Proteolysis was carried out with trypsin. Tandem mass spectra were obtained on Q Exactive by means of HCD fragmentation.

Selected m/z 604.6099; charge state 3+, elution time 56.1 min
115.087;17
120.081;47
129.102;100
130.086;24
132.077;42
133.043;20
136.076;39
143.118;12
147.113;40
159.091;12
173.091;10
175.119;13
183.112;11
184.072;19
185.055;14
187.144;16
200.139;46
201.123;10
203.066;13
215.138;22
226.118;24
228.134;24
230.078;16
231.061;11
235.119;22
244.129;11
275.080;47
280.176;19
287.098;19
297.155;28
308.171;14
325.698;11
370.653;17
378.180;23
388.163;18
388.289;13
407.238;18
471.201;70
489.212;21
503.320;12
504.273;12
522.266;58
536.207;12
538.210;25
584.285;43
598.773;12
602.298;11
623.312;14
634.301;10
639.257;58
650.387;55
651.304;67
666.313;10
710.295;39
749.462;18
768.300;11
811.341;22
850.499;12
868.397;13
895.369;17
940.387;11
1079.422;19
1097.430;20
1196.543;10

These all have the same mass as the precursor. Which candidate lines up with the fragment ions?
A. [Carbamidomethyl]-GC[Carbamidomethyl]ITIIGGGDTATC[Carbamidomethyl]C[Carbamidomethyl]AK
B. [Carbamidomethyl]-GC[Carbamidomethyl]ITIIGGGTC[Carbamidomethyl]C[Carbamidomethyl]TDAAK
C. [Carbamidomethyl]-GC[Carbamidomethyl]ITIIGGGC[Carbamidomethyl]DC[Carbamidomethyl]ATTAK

Choice A, [Carbamidomethyl]-GC[Carbamidomethyl]ITIIGGGDTATC[Carbamidomethyl]C[Carbamidomethyl]AK. Matched fragment ions of the b and y series: 11 for A, 6 for B and 7 for C.

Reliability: probable
Assigned peaks:
mz,ion
129.10,y1-H2O
130.09,y1-NH3
133.04,Imm-C(cam)
147.11,y1
200.14,y2-H2O
201.12,y2-NH3
228.13,int IGG
230.08,int GGD
275.08,b2
287.10,int GGGD
378.18,y3
388.16,b3
471.20,b4-H2O
489.21,b4
538.21,y4
584.29,b5-H2O
602.30,b5
639.26,y5
710.30,y6
811.34,y7
1079.42,y11-H2O
1097.43,y11